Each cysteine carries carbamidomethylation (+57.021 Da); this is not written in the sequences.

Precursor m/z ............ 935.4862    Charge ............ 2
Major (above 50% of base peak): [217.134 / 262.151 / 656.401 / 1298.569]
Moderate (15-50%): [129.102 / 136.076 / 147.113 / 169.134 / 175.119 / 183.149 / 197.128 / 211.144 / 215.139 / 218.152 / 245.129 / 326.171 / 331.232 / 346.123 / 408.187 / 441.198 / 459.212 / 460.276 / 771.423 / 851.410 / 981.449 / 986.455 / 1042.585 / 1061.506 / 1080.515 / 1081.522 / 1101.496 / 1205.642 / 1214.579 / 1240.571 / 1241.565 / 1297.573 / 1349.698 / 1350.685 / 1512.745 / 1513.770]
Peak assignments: 147.113 (y1 +K), 218.152 (y2 +A), 331.232 (y3 +I), 460.276 (y4 +E), 656.401 (y6 +PV), 771.423 (y7 +D), 1042.585 (y10 +TGI), 1205.642 (y11 +Y), 1349.698 (y13 +GS), 1512.745 (y14 +Y), 211.144 (b2 +IP), 986.455 (b9), 1214.579 (b11 +ID), 129.102 (y1-H2O), 1081.522 (b10-H2O), 183.149 (a2), 326.171 (int(IDP)), 441.198 (int(DPVE)), 136.076 (Imm-Y)
Best match: IPFYGSYTGIDPVEIAK (0.99)
Modifications: none
Theoretical neutral mass: 1868.9560 Da
Precursor mass error: +1.0 ppm
Cleavages seen: 12 of 16
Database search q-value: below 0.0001
From protein: Signal recognition particle 54 kDa protein (DPMN_087353, A0A9D4QW16)
Residues: 157-173
Taxon: Dreissena polymorpha
Measured neutral mass: 1868.958 Da
Order taken from the database: I1-P2, G5-S6, T8-G9, P12-V13

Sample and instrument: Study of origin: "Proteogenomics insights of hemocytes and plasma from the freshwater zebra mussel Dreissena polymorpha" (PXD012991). The sample material stems from Dreissena polymorpha. Proteolytic enzyme: trypsin. Spectra were acquired on Q Exactive.